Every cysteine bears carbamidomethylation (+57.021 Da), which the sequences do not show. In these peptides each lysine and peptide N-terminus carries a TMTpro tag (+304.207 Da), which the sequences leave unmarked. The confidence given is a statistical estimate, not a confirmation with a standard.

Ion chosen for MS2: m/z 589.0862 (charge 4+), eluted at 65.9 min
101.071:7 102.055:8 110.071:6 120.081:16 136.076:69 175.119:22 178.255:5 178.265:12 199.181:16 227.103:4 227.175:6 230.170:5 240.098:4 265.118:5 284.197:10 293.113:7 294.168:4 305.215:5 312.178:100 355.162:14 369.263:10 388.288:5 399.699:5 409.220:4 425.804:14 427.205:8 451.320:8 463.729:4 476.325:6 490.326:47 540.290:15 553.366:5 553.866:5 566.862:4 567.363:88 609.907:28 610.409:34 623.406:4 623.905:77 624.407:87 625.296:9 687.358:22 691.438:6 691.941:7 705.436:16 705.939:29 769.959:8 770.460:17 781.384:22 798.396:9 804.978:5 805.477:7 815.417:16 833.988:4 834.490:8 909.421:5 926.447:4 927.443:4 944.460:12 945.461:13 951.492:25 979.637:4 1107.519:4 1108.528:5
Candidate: KIEPGLYEQFIDHR
Assignment confidence: 99%
Formula: C96[13C]14H171N23[15N]4O29
Monoisotopic mass: 2352.3087 Da
Cleavages seen: 12 of 13
Protein's organism: Mus musculus
Residues whose order the peaks leave open: P4-G5
Marked peaks: y2 at 312.18 | b5++ at 567.36 | b6++ M+1 at 624.41 | b6++ at 623.91 | Y immonium at 136.08 | b3++ at 490.33 | y1 at 175.12 | y5 at 687.36 | b7++ at 705.44 | y6 at 815.42 | F immonium at 120.08 | y4 at 540.29 | b2++ at 425.80 | y7 M+1 at 945.46 | y7 at 944.46 | b1++ at 369.26 | y6-NH3 at 798.40 | b8++ at 769.96 | y3 at 427.21 | E immonium at 102.06 | Q immonium at 101.07 | internal YE at 293.11 | H immonium at 110.07 | internal YE-CO at 265.12 | y8 M+1 at 1108.53 | y6-NH3++ at 399.70 | intact tag at 305.22 | y7-H2O M+1 at 927.44 | internal EP at 227.10 | y8 at 1107.52 | y7-H2O at 926.45 | b9++ at 833.99 | y7-H2O++ at 463.73 | y2-H2O at 294.17 | b3 at 979.64

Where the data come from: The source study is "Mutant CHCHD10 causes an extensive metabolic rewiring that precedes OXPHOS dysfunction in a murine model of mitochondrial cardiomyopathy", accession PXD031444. Taxon: Mus musculus. Recorded for this sample: material: heart. The protease here was trypsin. Acquired on Orbitrap Fusion Lumos with HCD.